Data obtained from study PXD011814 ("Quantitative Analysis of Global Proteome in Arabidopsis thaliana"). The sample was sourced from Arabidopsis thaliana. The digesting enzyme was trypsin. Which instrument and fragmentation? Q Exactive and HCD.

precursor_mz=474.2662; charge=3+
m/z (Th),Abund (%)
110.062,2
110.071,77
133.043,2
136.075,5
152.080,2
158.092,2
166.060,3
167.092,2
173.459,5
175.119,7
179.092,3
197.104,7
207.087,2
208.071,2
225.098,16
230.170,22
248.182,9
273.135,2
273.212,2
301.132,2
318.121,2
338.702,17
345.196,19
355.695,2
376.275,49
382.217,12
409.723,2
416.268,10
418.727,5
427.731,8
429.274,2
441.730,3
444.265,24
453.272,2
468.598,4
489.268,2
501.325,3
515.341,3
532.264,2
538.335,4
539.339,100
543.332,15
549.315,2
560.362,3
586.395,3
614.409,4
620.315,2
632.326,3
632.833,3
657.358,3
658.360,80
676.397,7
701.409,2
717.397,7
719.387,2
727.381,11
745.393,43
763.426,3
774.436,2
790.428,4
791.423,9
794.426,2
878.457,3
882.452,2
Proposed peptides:
1) (tmt)-DVVDSHYK(tmt) - 99%
Modified residues: a TMT 6/10/11-plex tag on the N-terminus and a TMT 6/10/11-plex tag on K8 | Mass error: +0.3 ppm | Share of listed intensity explained: 82% | Bond coverage: 7 of 7 | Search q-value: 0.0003
Fragment assignments:
110.071 imm H
136.075 imm Y
197.104 int SH-CO
207.087 int SH-H2O
225.098 int SH
230.170 cleaved tag
273.135 int HY-CO
301.132 int HY
338.702 y3++
345.196 b1
376.275 y1
382.217 y4++
416.268 a2
441.730 b6++
444.265 b2
489.268 y6++
515.341 a3
539.339 y2
543.332 b3
658.360 b4
676.397 y3
717.397 a5
727.381 b5-H2O
745.393 b5
763.426 y4
878.457 y5
882.452 b6